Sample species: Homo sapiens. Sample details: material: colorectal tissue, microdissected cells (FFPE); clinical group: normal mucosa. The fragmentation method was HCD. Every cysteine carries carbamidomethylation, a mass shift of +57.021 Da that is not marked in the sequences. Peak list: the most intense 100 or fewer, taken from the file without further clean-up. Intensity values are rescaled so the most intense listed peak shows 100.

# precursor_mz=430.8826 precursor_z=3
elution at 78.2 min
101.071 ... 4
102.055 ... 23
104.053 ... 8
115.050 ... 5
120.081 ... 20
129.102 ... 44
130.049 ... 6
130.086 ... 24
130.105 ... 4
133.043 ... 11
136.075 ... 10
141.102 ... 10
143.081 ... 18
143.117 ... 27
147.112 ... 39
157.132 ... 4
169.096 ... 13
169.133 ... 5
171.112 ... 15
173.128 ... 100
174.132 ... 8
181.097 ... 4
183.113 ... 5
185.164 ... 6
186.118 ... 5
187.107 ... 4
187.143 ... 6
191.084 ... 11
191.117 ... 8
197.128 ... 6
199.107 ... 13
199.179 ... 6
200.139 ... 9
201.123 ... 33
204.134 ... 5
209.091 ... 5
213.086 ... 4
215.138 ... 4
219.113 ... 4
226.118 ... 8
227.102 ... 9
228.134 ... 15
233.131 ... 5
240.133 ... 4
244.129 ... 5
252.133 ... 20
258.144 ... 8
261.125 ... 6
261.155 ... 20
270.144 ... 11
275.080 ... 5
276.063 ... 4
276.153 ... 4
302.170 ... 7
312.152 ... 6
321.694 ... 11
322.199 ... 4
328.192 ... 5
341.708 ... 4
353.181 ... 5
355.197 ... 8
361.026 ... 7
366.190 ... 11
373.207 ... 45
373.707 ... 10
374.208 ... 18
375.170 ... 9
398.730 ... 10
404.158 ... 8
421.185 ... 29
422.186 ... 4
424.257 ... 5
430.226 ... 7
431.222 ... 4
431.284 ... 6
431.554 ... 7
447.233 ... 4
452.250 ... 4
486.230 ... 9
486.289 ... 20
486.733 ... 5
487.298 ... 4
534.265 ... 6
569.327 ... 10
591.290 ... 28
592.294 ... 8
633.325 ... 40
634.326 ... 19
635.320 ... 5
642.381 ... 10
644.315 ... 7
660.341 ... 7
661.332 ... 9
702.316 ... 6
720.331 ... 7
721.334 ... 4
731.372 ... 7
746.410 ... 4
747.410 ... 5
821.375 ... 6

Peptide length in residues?
The peptide is 12 residues long.

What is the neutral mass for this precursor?
First m/z − 1.00728, then × 3: 1289.626 Da.

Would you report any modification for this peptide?
No, none to report.

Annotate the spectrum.
y1 +K = 147.11 | y2 +N = 261.16 | y3 +C = 421.19 | y4 +L = 534.27 | y5 +G = 591.29 | y6 +E = 720.33 | y7 +T = 821.38 | b2 +SL = 201.12 | b3 +T = 302.17 | y1-18 = 129.10 | y1-17 = 130.09 | y2-17 = 244.13 | y3-17 = 404.16 | y6-18 = 702.32 | y9-18^2 = 486.23 | b2-18 = 183.11 | b5-18 = 452.25 | a2 = 173.13 | internal-TPA-18 = 252.13 | internal-TPA = 270.14 | imm E = 102.06 | imm C(cam) = 133.04 | y1-18 M+1 = 130.11 | a2 M+1 = 174.13 | y3 M+1 = 422.19 | y9-18^2 M+1 = 486.73 | y5 M+1 = 592.29 | y6 M+1 = 721.33

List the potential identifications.
SLTPATEGLCNK [confident]

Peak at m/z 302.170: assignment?
The peak at m/z 302.170 is b3: the first 3 residues (SLT), charge 1+.

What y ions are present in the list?
y1, y2, y3, y4, y5, y6 and y7.